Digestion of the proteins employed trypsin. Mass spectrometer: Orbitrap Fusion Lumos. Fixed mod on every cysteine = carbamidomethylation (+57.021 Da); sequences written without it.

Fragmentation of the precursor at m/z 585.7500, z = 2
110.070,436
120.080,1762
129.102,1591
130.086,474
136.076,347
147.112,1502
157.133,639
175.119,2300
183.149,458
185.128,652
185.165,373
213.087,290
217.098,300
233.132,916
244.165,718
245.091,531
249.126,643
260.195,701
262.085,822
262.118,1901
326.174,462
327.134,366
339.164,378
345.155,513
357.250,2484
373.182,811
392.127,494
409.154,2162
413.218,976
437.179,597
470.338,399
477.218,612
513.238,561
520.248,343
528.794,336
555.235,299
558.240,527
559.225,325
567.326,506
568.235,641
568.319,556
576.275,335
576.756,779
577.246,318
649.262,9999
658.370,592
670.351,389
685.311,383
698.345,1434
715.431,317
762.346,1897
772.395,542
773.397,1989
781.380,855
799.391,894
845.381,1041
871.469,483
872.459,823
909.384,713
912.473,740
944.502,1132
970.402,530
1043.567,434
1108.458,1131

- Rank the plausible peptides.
  1. FNM[+15.9949]IPDM[+15.9949]DR (prob. 99%)

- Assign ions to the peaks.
  175.119 y1, 437.179 y3, 649.262 y5, 762.346 y6, 909.384 y7, 262.118 b2, 409.154 b3, 373.182 y3-CH4SO, 698.345 y6-CH4SO, 845.381 y7-CH4SO, 245.091 b2-NH3, 345.155 b3-CH4SO, 392.127 b3-NH3, 120.080 Imm-F
Another precursor seems to contribute: KVNDNVEIIK, charge 2, m/z 586.34; its peaks: 147.112 y1, 260.195 y2, 670.351 b6, 715.431 y6, 799.391 b7, 912.473 b8, 944.502 y8, 1043.567 y9